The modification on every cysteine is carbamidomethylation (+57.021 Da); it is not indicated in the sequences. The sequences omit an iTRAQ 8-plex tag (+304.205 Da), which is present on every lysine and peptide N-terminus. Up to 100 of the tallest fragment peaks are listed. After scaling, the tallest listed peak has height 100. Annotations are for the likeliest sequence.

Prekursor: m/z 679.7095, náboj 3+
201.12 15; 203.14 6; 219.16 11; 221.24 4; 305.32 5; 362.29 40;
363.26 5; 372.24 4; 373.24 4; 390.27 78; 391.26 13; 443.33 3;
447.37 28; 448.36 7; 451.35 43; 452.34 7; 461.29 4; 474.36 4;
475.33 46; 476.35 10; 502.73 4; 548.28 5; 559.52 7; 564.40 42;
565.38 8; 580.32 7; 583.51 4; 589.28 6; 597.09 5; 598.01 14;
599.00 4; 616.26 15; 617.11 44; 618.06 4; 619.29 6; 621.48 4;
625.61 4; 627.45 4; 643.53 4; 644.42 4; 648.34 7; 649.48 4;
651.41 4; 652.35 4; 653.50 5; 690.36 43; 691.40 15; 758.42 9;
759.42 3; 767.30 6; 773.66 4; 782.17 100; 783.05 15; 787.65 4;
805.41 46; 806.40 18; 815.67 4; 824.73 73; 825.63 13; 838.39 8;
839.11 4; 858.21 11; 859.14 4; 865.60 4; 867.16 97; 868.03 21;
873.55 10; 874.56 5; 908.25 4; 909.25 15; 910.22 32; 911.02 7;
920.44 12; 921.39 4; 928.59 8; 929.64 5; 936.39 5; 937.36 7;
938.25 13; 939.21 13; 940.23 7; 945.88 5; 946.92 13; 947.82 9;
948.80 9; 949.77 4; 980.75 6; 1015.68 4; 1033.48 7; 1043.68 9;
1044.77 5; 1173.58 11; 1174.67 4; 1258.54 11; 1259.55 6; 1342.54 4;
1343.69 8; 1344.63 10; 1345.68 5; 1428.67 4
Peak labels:
782.17  y12^2+
390.27  y4
824.73  b10^2+
475.33  b2
805.41  y8
617.11  b6^2+
690.36  y7
362.29  b1
447.37  a2
806.40  y8 isotope
691.40  y7 isotope
391.26  y4 isotope
920.44  y9
476.35  b2 isotope
838.39  y13^2+
1033.48  y10
619.29  y6
363.26  b1 isotope
921.39  y9 isotope
373.24  y4-NH3
372.24  y4-H2O
Best hit: GIPKLDDANDAGSR
Confidence: 0.99
Next best: none in contention
PTMs: only the fixed ones | Formula: C72[13C]14H145N25[15N]2O29 | Calculated mass: 2036.1112 Da | Error: -2.2 ppm | Bond coverage: 8 of 13 | Protein: DNA topoisomerase 2-alpha (Top2a, P41516) | Residues: 435-448 | Measured neutral mass: 2036.107 Da

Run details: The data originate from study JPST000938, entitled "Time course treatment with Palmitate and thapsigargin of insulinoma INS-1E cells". The sample is from Rattus rattus. Digest: trypsin. Note that the data were acquired on LTQ Orbitrap Velos with CID fragmentation. Expect fragment mass errors of up to 0.5 m/z.